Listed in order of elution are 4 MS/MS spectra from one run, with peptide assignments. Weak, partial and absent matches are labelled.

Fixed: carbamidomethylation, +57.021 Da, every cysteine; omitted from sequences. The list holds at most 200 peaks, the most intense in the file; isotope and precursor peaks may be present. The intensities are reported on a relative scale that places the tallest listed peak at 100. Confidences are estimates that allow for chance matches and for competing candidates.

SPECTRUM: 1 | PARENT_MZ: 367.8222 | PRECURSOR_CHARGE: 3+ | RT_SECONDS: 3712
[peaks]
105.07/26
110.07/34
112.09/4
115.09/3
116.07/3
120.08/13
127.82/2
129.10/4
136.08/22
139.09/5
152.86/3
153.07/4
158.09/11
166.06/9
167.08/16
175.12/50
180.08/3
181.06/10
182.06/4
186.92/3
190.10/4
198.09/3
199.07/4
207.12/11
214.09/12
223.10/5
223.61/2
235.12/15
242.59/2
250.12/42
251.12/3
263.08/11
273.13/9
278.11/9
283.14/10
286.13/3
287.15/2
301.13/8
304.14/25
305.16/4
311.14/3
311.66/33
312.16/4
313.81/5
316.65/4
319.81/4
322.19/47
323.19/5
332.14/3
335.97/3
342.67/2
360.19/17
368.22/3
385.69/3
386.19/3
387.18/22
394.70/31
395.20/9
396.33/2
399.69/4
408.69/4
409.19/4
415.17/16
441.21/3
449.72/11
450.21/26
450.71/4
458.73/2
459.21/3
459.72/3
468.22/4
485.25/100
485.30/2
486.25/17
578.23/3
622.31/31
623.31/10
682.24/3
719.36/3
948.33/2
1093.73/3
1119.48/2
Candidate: SQS[+79.9663]PHYFR
Certainty: 99%
Competing matches: none
Mods: phosphorylation on S3; Formula: C46H65N14O16P; Source protein: G patch domain-containing protein 8 (GPATCH8, Q9UKJ3); Residues: 1033-1040; Species: Homo sapiens; Observed mass: 1100.445 Da
Fragment ions: 485.25 = y3, 175.12 = y1, 322.19 = y2, 110.07 = imm H, 311.66 = y4²⁺, 622.31 = y4, 394.70 = y6-H3PO4²⁺, 136.08 = imm Y, 360.19 = y5²⁺, 486.25 = y3+i, 235.12 = internal PH, 120.08 = imm F, 207.12 = internal PH-CO, 158.09 = y1-NH3, 623.31 = y4+i, 283.14 = internal YF-CO, 273.13 = internal HY-CO, 395.20 = y6-H3PO4²⁺+i, 301.13 = internal HY, 323.19 = y2+i, 305.16 = y2-NH3, 199.07 = b2-NH3, 468.22 = y3-NH3, 112.09 = imm R-NH3, 312.16 = y4²⁺+i, 198.09 = b2-H2O, 311.14 = internal YF, 719.36 = y5, 458.73 = y7-H3PO4²⁺

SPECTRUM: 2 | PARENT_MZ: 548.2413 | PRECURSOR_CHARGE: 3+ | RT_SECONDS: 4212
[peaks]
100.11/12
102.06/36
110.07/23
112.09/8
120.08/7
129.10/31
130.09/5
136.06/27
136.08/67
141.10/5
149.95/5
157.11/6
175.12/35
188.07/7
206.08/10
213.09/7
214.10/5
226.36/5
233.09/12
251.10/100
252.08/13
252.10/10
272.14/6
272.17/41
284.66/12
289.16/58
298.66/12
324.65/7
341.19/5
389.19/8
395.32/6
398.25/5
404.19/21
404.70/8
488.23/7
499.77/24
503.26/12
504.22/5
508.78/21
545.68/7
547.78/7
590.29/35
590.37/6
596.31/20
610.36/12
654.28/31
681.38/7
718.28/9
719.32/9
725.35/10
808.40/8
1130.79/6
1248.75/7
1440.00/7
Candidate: RQIS[+79.9663]EETESVDNR
Certainty: 98%
Competing matches: none
Mods: phosphorylation on S4; Formula: C61H104N21O30P; Source protein: E3 ubiquitin-protein ligase NEDD4 (NEDD4, P46934); Residues: 667-679; Species: Homo sapiens; Observed mass: 1641.702 Da
Fragment ions: 289.16 = y2, 102.06 = imm E, 590.29 = y5, 175.12 = y1, 404.19 = y3, 596.31 = b5-H3PO4, 298.66 = b5-H3PO4²⁺, 503.26 = y4, 725.35 = b6-H3PO4, 719.32 = y6, 112.09 = imm R-NH3, 157.11 = y1-H2O, 398.25 = b3

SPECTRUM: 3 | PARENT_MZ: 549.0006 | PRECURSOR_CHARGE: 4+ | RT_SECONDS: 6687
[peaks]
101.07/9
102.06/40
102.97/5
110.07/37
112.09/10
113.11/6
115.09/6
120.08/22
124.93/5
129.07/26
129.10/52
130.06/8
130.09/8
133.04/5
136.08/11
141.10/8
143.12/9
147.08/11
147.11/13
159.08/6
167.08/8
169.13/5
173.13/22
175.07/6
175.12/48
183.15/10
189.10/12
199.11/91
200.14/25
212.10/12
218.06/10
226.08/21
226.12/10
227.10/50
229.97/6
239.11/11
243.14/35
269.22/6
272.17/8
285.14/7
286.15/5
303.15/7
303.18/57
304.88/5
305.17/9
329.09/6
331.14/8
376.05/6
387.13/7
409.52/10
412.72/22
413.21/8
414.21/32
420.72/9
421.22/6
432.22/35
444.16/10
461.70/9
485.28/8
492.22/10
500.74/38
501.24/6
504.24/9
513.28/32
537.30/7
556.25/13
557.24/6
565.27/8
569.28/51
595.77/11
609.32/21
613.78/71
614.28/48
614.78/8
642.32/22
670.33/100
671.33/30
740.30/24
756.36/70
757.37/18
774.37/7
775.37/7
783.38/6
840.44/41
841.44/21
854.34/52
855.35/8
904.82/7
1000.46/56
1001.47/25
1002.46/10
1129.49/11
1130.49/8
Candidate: STRS[+79.9663]VENLPECGITHEQR
Certainty: 50%
Competing matches: S[+79.9663]TRSVENLPECGITHEQR, 25%; ST[+79.9663]RSVENLPECGITHEQR, 20%
Too few site-determining ions to place the modification firmly.
Source protein: Phosphatidylinositol 4-kinase beta (PI4KB, Q9UBF8); Residues: 425-442; Species: Homo sapiens; Observed mass: 2191.973 Da
Fragment ions for the first candidate: 670.33 = y5, 199.11 = internal PE-CO, 613.78 = y10²⁺, 756.36 = b7-H3PO4, 303.18 = y2, 1000.46 = y8, 854.34 = b7, 569.28 = y4, 227.10 = internal PE, 614.28 = y10²⁺+i, 175.12 = y1, 840.44 = y7, 102.06 = imm E, 500.74 = y8²⁺, 110.07 = imm H, 432.22 = y3, 513.28 = b5-H3PO4, 414.21 = b4-H3PO4, 1001.47 = y8+i, 740.30 = b6, 642.32 = b6-H3PO4, 841.44 = y7+i, 757.37 = b7-H3PO4+i, 556.25 = y9-H2O²⁺, 1129.49 = y9, 239.11 = internal TH, 492.22 = y8-NH3²⁺, 444.16 = internal PECG, 409.52 = y10³⁺, 112.09 = imm R-NH3, 218.06 = internal CG, 420.72 = y7²⁺, 101.07 = imm Q, 614.78 = y10²⁺+2i, 855.35 = b7+i, 1130.49 = y9+i, 565.27 = y9²⁺, 331.14 = internal CGI, 285.14 = y4²⁺, 387.13 = internal PEC, 557.24 = internal PECGI, 421.22 = y7²⁺+i, 501.24 = y8²⁺+i, 286.15 = y2-NH3, 133.04 = imm C(cam)

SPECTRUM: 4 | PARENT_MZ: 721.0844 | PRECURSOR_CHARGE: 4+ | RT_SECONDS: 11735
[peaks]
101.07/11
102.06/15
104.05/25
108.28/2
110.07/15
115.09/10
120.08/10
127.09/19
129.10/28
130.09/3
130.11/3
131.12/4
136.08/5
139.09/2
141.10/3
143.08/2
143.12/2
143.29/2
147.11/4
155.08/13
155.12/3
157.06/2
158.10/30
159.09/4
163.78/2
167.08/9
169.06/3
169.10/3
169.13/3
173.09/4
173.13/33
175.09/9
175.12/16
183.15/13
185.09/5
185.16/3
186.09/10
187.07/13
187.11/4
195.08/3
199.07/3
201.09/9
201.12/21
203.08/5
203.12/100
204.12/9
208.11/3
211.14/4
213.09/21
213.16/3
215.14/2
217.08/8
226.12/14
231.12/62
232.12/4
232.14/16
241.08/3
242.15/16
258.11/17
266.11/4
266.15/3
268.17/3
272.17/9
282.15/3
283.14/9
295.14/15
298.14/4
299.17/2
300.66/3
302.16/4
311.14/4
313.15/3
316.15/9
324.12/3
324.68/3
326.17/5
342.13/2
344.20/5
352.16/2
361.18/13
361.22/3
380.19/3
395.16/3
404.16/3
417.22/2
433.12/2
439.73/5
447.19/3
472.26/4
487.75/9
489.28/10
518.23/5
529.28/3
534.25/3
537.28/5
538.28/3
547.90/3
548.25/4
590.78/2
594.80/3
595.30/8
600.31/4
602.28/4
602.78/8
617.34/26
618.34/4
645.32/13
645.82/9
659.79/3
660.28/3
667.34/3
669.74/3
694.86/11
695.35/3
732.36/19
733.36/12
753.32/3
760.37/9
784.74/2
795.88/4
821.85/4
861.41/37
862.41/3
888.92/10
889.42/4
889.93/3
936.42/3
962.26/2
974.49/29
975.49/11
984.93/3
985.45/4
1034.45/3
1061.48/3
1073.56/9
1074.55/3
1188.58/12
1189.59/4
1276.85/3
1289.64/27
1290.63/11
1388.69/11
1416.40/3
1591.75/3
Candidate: MVIQGPSS[+79.9663]PQGEAMVTDVLEDQKEGR
Certainty: 70%
Competing matches: MVIQGPS[+79.9663]SPQGEAMVTDVLEDQKEGR, 30%
Too few site-determining ions to place the modification firmly.
Source protein: TP53-binding protein 1 (TP53BP1, Q12888); Residues: 1107-1132; Species: Homo sapiens; Observed mass: 2880.308 Da
Fragment ions for the first candidate: 203.12 = a2, 231.12 = b2, 861.41 = y7, 173.13 = internal VT-CO, 974.49 = y8, 1289.64 = y11, 617.34 = y5, 104.05 = imm M, 201.12 = internal VT, 732.36 = y6, 127.09 = internal GP-CO, 258.11 = internal GEA, 242.15 = internal IQ, 232.14 = y2, 175.12 = y1, 102.06 = imm E, 226.12 = internal PQ, 155.08 = internal GP, 361.18 = y3, 645.32 = y11²⁺, 187.07 = internal GE, 1188.58 = y10, 1388.69 = y12, 694.86 = y12²⁺, 101.07 = imm Q, 489.28 = y4, 888.92 = y16²⁺, 186.09 = internal QG, 316.15 = internal VTD, 283.14 = internal QGP, 1073.56 = y9, 645.82 = y11²⁺+i, 487.75 = y8²⁺, 204.12 = a2+i, 167.08 = internal PS-H2O, 201.09 = internal EA, 760.37 = y13²⁺, 175.09 = internal AM-CO, 217.08 = internal TD, 537.28 = y9²⁺, 344.20 = b3, 185.09 = internal PS, 203.08 = internal AM, 795.88 = y14²⁺, 173.09 = internal EA-CO, 232.12 = b2+i, 298.14 = internal VTD-H2O, 889.42 = y16²⁺+i, 618.34 = y5+i, 472.26 = b4, 600.31 = y5-NH3, 300.66 = y5-NH3²⁺, 594.80 = y10²⁺, 199.07 = internal TD-H2O, 1074.55 = y9+i, 185.16 = internal VI-CO, 213.16 = internal VI, 529.28 = b5, 862.41 = y7+i, 447.19 = internal MVTD, 889.93 = y16²⁺+2i, 169.06 = internal GE-H2O, 299.17 = internal IQG

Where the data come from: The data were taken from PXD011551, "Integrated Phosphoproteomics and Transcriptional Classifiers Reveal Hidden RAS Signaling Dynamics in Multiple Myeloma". This sample is of Homo sapiens origin. Phosphoproteomics of human multiple myeloma cell lines to study RAS-related signaling. Here two lines, MM.1S and AMO-1, are profiled in three biological replicates each, label-free. The sample: health: multiple myeloma; strain: MM.1S; extract: phosphopeptide enrichment (Fe3+-IMAC). Digestion protease: trypsin. Spectra were acquired by HCD fragmentation; the instrument was Q Exactive Plus.